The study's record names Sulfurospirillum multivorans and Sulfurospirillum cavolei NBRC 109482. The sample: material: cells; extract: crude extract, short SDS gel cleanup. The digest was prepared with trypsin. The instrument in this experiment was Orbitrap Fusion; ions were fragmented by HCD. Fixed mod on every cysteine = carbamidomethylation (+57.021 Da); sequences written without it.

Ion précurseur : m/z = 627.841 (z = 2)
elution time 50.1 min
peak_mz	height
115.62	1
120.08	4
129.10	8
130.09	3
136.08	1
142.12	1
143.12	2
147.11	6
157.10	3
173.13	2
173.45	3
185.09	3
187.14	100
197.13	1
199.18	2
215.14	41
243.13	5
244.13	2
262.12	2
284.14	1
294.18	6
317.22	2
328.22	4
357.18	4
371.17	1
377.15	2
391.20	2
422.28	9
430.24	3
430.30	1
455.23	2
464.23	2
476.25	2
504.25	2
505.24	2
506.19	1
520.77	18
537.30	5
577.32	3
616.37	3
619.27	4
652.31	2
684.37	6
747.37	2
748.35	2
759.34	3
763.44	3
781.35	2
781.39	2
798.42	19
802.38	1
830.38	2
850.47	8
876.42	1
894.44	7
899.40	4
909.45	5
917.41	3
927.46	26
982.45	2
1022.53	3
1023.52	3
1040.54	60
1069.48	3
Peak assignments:
  120.08 F immonium
  129.10 y1-H2O
  130.09 y1-NH3
  147.11 y1
  187.14 a2
  197.13 b2-H2O
  215.14 b2
  243.13 LE internal
  244.13 DK internal
  262.12 NF internal
  294.18 y2
  328.22 b3
  357.18 LEN internal
  377.15 NFD internal
  391.20 y6-NH3++
  422.28 y3
  455.23 y7-H2O++
  464.23 y7++
  504.25 LENF internal
  505.24 NFDK internal
  506.19 ENFD internal
  520.77 y8++
  537.30 y4
  577.32 y9++
  684.37 y5
  781.39 y6-NH3
  798.42 y6
  909.45 y7-H2O
  927.46 y7
  1022.53 y8-H2O
  1023.52 y8-NH3
  1040.54 y8
Best match: TILENFDKFK
Posterior probability: 0.99
Alternative assignments: nothing close
Modifications: none | Chemical formula: C59H91N13O17 | Share of listed intensity explained: 81% | Cleavages seen: 9 of 9 | Species: Sulfurospirillum multivorans | Neutral mass: 1253.667 Da | Order taken from the database: none
Likely also present: NRGEASSGASISFGEIGLK [z=3] - y3 317.22, y4 430.30, y6 616.37, b8 759.34, y7 763.44, b9 830.38, y8 850.47, b10 917.41